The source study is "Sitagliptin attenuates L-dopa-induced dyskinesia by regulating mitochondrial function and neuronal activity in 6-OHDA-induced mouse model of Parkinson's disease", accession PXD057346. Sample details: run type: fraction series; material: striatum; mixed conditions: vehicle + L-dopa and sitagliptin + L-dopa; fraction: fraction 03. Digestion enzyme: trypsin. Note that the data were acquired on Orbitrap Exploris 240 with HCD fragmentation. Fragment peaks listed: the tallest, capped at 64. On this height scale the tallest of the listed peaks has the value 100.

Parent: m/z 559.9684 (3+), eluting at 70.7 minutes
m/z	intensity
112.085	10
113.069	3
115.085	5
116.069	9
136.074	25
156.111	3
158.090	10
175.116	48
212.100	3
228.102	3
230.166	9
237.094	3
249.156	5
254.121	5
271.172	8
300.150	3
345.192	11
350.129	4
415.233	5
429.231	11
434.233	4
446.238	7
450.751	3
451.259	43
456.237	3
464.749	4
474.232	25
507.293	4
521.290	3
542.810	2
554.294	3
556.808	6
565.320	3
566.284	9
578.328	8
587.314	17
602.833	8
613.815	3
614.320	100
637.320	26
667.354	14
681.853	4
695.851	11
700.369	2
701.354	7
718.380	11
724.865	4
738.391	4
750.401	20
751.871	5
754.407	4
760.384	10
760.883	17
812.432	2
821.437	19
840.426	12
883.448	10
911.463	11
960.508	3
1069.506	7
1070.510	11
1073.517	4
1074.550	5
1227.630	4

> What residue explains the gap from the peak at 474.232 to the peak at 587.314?
Peak-to-peak difference 113.082; matches leucine or isoleucine (L/I), residue mass 113.084.

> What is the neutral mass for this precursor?
Applying (m/z − 1.00728) × 3 yields 1676.883 Da.

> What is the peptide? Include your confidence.
[+229.1629]-DELNRAIADYLR (near certain)

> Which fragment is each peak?
- 112.09: imm. R-NH3
- 136.07: imm. Y
- 158.09: y1-NH3
- 175.12: y1
- 230.17: whole tag
- 271.17: y2-NH3
- 300.15: internal IAD
- 345.19: b1
- 350.13: internal ADY
- 429.23: b5²⁺
- 434.23: y3-NH3
- 446.24: a2
- 451.26: y3
- 456.24: b6-NH3²⁺
- 464.75: b6²⁺
- 474.23: b2
- 521.29: b7²⁺
- 554.29: precursor-NH3³⁺
- 556.81: b8²⁺
- 566.28: y4
- 587.31: b3
- 602.83: y10²⁺
- 614.32: b9²⁺
- 637.32: y5
- 667.35: y11²⁺
- 695.85: b10²⁺
- 701.35: b4
- 750.40: y6
- 821.44: y7
- 840.43: b5-NH3
- 911.46: b6-NH3
- 960.51: y8-NH3
- 1074.55: y9-NH3
- 1227.63: b9